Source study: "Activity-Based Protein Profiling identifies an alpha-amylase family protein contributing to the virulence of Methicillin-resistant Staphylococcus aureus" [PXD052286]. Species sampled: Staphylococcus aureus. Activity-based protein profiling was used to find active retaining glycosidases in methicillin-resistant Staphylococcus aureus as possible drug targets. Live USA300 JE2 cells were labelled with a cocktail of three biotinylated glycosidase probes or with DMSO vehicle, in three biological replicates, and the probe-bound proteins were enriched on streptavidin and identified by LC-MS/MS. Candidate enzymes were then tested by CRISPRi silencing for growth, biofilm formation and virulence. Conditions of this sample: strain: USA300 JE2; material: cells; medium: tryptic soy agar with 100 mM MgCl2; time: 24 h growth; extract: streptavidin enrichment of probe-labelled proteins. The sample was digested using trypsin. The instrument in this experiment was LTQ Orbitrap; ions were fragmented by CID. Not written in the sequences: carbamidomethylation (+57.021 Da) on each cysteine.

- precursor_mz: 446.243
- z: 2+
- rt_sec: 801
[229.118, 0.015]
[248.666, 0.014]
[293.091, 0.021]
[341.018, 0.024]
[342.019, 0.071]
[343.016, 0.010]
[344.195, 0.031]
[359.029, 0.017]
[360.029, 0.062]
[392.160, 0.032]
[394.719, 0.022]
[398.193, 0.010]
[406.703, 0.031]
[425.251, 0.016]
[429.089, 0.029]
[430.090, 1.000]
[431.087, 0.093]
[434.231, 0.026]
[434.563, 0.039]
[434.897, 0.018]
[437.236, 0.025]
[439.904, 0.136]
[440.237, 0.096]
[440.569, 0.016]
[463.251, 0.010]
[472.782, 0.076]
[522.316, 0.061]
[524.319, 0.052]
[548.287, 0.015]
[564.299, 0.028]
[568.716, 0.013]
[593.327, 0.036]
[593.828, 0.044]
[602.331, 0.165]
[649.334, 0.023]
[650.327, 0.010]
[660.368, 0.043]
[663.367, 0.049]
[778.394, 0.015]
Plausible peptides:
- IDVTTSQK	90%
Modified residues: none | Monoisotopic mass: 890.4709 Da | Bonds covered: 4 of 7 | Observed mass: 890.471 Da | Order taken from the database: T5-K8
Matched peaks:
| m/z | ion |
|---|---|
| 463.251 | y4 |
| 564.299 | y5 |
| 663.367 | y6 |
| 778.394 | y7 |
| 229.118 | b2 |
| 344.195 | y3-H2O |
| 437.236 | precursor-H2O(2+) |